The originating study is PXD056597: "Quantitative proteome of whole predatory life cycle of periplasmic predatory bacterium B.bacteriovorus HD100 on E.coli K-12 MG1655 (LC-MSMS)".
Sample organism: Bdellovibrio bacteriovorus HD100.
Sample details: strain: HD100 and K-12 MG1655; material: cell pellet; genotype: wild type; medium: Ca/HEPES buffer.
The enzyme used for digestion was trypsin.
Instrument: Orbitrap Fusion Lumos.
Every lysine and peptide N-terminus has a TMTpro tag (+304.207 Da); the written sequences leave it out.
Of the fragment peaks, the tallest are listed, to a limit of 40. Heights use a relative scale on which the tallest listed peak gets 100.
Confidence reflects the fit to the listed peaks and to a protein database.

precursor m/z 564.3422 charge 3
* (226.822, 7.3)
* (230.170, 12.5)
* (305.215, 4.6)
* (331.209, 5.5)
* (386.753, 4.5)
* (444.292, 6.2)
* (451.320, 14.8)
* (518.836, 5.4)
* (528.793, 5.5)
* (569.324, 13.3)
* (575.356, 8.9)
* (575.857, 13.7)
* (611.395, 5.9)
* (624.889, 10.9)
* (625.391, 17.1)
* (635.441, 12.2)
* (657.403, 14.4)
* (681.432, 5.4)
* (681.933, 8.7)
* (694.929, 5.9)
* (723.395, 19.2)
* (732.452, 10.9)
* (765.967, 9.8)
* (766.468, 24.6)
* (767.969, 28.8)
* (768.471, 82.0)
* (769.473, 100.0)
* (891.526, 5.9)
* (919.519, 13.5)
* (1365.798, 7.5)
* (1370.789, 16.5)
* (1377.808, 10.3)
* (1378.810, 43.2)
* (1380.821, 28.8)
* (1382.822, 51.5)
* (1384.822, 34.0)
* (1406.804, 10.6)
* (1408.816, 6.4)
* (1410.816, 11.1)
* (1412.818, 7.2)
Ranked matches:
1. TYPGPVHALK	fairly confident, 90%
Chemical formula: C67[13C]14H129N15[15N]4O19
Calculated mass: 1690.0063 Da
Mass error: -0.9 ppm
Backbone bonds with an ion: 5 of 9
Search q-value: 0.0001
From protein: Cell division ATP-binding protein FtsE (ftsE, Q6MRC3)
Protein positions: 10-19
Observed mass: 1690.005 Da
Fragment ions:
* (226.822, 7.3) (unknown)
* (230.170, 12.5) (unknown)
* (305.215, 4.6) (tag ion)
* (331.209, 5.5) (unknown)
* (386.753, 4.5) (y4^2)
* (444.292, 6.2) (unknown)
* (451.320, 14.8) (y1)
* (518.836, 5.4) (unknown)
* (528.793, 5.5) (b7^2)
* (569.324, 13.3) (b2)
* (575.356, 8.9) (unknown)
* (575.857, 13.7) (unknown)
* (611.395, 5.9) (unknown)
* (624.889, 10.9) (unknown)
* (625.391, 17.1) (unknown)
* (635.441, 12.2) (y3)
* (657.403, 14.4) (unknown)
* (681.432, 5.4) (unknown)
* (681.933, 8.7) (unknown)
* (694.929, 5.9) (unknown)
* (723.395, 19.2) (b4)
* (732.452, 10.9) (unknown)
* (765.967, 9.8) (unknown)
* (766.468, 24.6) (unknown)
* (767.969, 28.8) (unknown)
* (768.471, 82.0) (unknown)
* (769.473, 100.0) (unknown)
* (891.526, 5.9) (a6)
* (919.519, 13.5) (b6)
* (1365.798, 7.5) (unknown)
* (1370.789, 16.5) (unknown)
* (1377.808, 10.3) (unknown)
* (1378.810, 43.2) (unknown)
* (1380.821, 28.8) (unknown)
* (1382.822, 51.5) (unknown)
* (1384.822, 34.0) (unknown)
* (1406.804, 10.6) (unknown)
* (1408.816, 6.4) (unknown)
* (1410.816, 11.1) (unknown)
* (1412.818, 7.2) (unknown)